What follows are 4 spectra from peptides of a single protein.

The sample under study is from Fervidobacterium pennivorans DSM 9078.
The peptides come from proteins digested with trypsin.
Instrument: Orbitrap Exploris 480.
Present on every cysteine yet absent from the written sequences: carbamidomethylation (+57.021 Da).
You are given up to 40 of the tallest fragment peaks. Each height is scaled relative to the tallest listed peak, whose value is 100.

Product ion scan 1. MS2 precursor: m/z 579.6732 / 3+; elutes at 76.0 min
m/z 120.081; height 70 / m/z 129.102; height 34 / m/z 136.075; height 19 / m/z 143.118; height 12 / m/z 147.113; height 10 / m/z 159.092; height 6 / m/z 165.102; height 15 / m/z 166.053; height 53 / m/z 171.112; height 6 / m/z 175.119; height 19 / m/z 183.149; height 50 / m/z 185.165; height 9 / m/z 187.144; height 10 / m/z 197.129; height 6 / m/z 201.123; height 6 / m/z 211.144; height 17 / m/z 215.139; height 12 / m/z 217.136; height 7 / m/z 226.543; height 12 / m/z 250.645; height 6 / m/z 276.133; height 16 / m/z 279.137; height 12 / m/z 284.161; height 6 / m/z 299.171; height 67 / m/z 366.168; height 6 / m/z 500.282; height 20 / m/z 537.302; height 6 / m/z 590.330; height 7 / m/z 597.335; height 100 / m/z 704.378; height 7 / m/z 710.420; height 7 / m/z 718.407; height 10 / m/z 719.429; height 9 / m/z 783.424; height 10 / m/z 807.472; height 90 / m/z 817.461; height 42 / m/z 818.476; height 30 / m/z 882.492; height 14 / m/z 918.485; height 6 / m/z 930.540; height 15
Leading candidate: TGKVGFIGGIPIPPVER, confident
Fragment assignments: 175.119 (y1), 500.282 (y4), 250.645 (y4++), 597.335 (y5), 299.171 (y5++), 710.420 (y6), 807.472 (y7), 818.476 (y16++), 590.330 (b6), 817.461 (b9), 930.540 (b10), 143.118 (internal IG-CO), 171.112 (internal IG), 183.149 (internal IP-CO), 197.129 (internal PV), 211.144 (internal IP), 120.081 (immonium F)

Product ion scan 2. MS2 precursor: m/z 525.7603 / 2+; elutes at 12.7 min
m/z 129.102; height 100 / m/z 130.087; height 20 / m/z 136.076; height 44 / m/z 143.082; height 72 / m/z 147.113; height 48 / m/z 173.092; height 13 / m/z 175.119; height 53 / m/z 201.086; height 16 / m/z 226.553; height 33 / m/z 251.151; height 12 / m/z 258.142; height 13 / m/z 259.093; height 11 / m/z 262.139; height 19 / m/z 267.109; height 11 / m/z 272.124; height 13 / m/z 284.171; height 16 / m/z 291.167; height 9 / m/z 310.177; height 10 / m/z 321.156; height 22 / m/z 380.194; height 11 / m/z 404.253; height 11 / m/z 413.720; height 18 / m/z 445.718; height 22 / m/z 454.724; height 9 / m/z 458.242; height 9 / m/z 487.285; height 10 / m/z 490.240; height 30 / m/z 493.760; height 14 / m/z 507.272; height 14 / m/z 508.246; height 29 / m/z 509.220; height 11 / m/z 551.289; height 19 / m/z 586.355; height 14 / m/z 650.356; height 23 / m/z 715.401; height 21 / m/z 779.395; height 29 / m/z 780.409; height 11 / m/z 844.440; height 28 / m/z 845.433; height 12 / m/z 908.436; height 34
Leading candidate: AAEEVM[+15.9949]KEK, confident
Fragment assignments: 147.113 (y1), 404.253 (y3), 551.289 (y4), 650.356 (y5), 779.395 (y6), 908.436 (y7), 454.724 (y7++), 490.240 (y8++), 143.082 (b2), 272.124 (b3), 129.102 (y1-H2O), 130.087 (y1-NH3), 258.142 (y2-H2O), 487.285 (y4-CH4SO), 586.355 (y5-CH4SO), 715.401 (y6-CH4SO), 844.440 (y7-CH4SO), 445.718 (y7-H2O++), 458.242 (y8-CH4SO++), 493.760 (precursor-CH4SO++)

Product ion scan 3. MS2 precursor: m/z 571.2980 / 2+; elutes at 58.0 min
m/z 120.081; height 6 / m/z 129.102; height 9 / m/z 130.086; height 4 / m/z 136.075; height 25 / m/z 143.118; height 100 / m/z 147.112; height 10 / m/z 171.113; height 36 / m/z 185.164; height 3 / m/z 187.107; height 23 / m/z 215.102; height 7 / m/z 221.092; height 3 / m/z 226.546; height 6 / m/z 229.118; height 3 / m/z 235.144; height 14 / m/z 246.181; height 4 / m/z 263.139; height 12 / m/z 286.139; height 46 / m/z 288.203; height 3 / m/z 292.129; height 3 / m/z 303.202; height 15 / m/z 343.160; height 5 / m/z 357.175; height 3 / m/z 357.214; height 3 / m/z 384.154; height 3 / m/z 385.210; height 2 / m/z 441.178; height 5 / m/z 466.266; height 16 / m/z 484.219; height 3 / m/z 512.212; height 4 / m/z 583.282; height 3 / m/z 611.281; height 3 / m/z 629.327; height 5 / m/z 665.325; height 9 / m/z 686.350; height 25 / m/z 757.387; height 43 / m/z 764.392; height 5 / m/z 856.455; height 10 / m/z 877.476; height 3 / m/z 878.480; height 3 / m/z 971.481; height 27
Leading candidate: GIDVAGYYGVK, confident
Fragment assignments: 147.112 (y1), 246.181 (y2), 303.202 (y3), 466.266 (y4), 629.327 (y5), 686.350 (y6), 757.387 (y7), 856.455 (y8), 971.481 (y9), 171.113 (b2), 286.139 (b3), 385.210 (b4), 129.102 (y1-H2O), 130.086 (y1-NH3), 143.118 (a2), 357.214 (a4), 187.107 (internal DV-CO), 215.102 (internal DV), 221.092 (internal GY), 229.118 (internal ID), 292.129 (internal AGY), 343.160 (internal DVAG), 384.154 (internal GYY), 441.178 (internal GYYG), 136.075 (immonium Y)

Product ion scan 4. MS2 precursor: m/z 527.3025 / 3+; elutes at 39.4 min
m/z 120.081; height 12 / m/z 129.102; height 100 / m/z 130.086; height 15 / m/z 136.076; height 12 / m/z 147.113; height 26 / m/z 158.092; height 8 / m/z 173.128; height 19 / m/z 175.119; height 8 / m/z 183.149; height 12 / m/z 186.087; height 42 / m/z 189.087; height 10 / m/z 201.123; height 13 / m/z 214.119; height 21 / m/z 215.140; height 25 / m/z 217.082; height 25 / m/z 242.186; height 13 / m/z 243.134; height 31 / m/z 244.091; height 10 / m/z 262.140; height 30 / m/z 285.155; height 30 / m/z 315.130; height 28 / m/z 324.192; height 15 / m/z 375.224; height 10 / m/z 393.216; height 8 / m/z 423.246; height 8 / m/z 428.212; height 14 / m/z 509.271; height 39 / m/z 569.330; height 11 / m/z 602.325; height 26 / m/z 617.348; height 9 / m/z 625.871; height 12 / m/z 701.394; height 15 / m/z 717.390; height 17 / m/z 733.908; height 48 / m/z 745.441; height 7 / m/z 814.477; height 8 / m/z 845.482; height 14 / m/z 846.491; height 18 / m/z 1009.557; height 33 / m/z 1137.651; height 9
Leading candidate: ISELKYTKEIIDK, confident
Fragment assignments: 147.113 (y1), 262.140 (y2), 375.224 (y3), 617.348 (y5), 745.441 (y6), 846.491 (y7), 1009.557 (y8), 1137.651 (y9), 569.330 (y9++), 625.871 (y10++), 733.908 (y12++), 201.123 (b2), 129.102 (y1-H2O), 130.086 (y1-NH3), 173.128 (a2), 393.216 (internal KYT), 136.076 (immonium Y)

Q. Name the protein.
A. ABC-type transport system, periplasmic component/surface lipoprotein (Ferpe_0004, H9U9H4).

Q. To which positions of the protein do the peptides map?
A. AAEEVMKEK (73-81), TGKVGFIGGIPIPPVER (147-163), GIDVAGYYGVK (279-289), ISELKYTKEIIDK (312-324).

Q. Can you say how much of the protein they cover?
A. Coverage by residue: 50 of 366 (14%).